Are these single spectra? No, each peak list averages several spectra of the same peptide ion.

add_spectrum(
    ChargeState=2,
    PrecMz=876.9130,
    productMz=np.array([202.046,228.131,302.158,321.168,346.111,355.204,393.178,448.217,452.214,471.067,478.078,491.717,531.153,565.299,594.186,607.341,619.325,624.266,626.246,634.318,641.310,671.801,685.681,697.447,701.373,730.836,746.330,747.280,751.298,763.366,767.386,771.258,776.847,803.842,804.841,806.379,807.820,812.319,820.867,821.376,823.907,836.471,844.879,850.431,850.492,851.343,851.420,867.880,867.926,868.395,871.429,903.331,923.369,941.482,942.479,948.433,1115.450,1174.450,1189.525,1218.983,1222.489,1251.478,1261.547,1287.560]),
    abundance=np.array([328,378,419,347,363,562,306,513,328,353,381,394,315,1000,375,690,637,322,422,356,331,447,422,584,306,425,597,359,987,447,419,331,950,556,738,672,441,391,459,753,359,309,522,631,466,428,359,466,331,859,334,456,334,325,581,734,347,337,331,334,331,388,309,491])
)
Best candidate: ISHQVYNVTEDYER
Posterior probability: 0.90
Molecular formula: C76H113N21O27; Monoisotopic mass: 1751.8115 Da; Explained intensity: 16%; Order not shown by the fragments: I1-S2, H3-Q4, Y6-V8, T9-R14
Fragment annotation: b4-H2O = 448.217, b5 = 565.299, y12 2+ = 776.847, y6 = 812.319, precursor-H2O 2+ = 867.926, precursor-NH3 2+ = 868.395, b8 = 941.482, y10 = 1287.560

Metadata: In terms of species, the sample is from Zea mays. Fragment ions were generated by CID.